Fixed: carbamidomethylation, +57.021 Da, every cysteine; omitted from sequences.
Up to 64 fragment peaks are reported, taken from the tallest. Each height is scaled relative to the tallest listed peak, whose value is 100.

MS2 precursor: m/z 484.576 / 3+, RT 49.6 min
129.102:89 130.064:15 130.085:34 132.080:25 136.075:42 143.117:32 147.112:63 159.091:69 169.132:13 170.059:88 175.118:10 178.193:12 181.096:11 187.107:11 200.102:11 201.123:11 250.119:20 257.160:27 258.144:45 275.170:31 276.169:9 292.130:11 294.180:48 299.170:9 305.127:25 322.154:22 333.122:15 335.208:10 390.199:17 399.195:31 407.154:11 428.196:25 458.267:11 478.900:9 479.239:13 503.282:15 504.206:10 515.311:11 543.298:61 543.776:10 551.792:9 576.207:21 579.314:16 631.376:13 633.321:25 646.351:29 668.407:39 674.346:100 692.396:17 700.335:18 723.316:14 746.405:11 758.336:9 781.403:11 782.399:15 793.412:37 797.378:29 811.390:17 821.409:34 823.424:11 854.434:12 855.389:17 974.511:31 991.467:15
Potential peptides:
1. WYQDLDKIDQK (confidence 99%)
Cleavages seen: 9 of 10 | Source protein: Prenylcysteine oxidase 1-like (PCYOX1L, Q8NBM8) | Location: 474-484 | Species: Homo sapiens
Peak assignments:
129.102,y1-H2O+
130.085,y1-NH3+
136.075,immonium Y
147.112,y1+
159.091,immonium W
257.160,y2-H2O+
258.144,y2-NH3+
275.170,y2+
322.154,a2+
390.199,y3+
407.154,int. YQD
478.900,prec-NH3+++
479.239,y8-NH3++
503.282,y4+
551.792,y9++
576.207,b4-NH3+
631.376,y5+
633.321,y10++
746.405,y6+
974.511,y8+

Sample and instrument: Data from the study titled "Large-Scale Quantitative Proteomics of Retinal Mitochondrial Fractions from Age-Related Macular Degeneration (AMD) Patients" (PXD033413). This sample is of Homo sapiens origin. Digestion protease: trypsin. The experiment used Orbitrap Fusion Lumos as its mass spectrometer.